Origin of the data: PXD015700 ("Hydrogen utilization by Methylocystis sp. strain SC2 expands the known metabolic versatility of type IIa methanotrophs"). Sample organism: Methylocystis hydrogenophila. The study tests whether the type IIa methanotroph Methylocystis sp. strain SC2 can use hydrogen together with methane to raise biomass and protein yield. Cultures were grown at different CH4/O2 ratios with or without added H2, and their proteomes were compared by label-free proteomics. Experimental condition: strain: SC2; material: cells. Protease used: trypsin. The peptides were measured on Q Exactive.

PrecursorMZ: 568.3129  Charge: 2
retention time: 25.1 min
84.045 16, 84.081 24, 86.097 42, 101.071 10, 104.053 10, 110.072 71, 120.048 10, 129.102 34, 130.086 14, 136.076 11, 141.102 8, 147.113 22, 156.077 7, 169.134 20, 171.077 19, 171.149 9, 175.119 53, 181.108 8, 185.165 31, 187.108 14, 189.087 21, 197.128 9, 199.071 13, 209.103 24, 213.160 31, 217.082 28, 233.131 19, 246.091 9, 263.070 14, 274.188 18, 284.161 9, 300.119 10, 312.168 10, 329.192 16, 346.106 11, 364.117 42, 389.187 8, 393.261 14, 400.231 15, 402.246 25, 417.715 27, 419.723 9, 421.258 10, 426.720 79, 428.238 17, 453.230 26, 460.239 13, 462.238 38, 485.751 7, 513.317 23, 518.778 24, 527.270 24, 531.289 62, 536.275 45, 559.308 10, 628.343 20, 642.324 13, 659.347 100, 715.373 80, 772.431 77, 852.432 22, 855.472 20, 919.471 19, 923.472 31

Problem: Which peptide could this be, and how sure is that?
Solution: VLAHSDIAPGR
Certainty: 99%

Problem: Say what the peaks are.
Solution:
- 86.10: imm L/I
- 110.07: imm H
- 175.12: y1
- 181.11: internal AH-CO
- 185.17: a2
- 209.10: internal AH
- 213.16: b2
- 312.17: y3-NH3
- 329.19: y3
- 393.26: a4
- 400.23: y4
- 417.72: y8-H2O^2
- 421.26: b4
- 426.72: y8^2
- 453.23: y9-H2O^2
- 462.24: y9^2
- 513.32: y5
- 518.78: y10^2
- 559.31: p-H2O^2
- 628.34: y6
- 715.37: y7
- 852.43: y8
- 923.47: y9

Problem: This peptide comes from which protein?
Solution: Thiamine-phosphate synthase (F7D13_09885, A0ABX6EIQ4, Methylocystis rosea), residues 341 to 351; the same sequence is also encoded elsewhere (other genes: 1).